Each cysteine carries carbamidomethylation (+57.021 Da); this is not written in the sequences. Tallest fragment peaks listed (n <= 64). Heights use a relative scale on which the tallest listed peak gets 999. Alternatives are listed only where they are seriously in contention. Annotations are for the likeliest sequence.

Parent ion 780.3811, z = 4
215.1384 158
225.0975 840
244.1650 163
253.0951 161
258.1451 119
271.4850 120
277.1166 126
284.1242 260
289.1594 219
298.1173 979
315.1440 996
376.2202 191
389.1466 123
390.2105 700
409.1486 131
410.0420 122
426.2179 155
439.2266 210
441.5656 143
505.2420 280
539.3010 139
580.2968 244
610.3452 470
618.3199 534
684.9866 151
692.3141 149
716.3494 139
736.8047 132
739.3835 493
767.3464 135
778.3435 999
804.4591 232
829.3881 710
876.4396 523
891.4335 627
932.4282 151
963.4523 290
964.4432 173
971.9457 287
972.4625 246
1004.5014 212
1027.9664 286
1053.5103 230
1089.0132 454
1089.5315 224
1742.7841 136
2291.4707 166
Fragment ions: 390.2105 = y3 +NTR; 505.2420 = y4 +D; 618.3199 = y5 +L; 778.3435 = y6 +C; 891.4335 = y7 +L; 1004.5014 = y8 +L; 932.4282 = y15²⁺; 1053.5103 = y17²⁺ +NK; 1089.0132 = y18²⁺ +A; 225.0975 = b2 +HS; 439.2266 = b4 +TI; 829.3881 = b7 +FEN; 215.1384 = TI internal; 277.1166 = FE internal; 389.1466 = CLD internal
ID: HSTIFENLANKAD(-18.01)RDQYELLCLDNTR 15% / HSTIFENLANKADRD(-18.01)QYELLCLDNTR 15% / HSTIFENLANKADRDQYE(-18.01)LLCLDNTR 5%
Positional isomers that this scan does not fully resolve.

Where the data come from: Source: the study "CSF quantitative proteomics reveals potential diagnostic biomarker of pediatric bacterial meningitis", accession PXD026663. Species of origin: Homo sapiens. Sample details: material: cerebrospinal fluid. Digested with trypsin. Mass spectrometer: Q Exactive. Fragments with a clear isotope pattern were recalculated as singly charged ions.